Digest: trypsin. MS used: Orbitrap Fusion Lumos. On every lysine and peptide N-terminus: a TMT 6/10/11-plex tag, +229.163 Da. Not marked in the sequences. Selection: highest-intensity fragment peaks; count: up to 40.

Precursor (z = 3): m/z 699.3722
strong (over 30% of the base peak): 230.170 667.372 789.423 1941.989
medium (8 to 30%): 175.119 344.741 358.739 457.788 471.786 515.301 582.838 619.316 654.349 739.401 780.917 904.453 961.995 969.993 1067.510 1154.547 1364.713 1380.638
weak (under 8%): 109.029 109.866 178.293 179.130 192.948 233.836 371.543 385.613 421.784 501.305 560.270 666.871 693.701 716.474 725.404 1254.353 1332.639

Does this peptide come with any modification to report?
No, none to report.

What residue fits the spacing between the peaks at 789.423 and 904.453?
The separation is 115.030, consistent with aspartate (D) at residue mass 115.027.

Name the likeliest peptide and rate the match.
KEPESYDGITTNQR
Probability correct: 0.99

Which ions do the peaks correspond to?
175.119 y1
619.316 y5
789.423 y7
904.453 y8
1067.510 y9
1154.547 y10
1380.638 y12
716.474 b2
358.739 b2²⁺
471.786 b4²⁺
515.301 b5²⁺
654.349 b7²⁺
1364.713 b8
739.401 b9²⁺
780.917 b10-H2O²⁺
693.701 precursor-NH3³⁺
230.170 cleaved tag

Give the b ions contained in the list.
b2, b4, b5, b7, b8 and b9.

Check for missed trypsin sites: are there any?
The peptide has 1, after K1.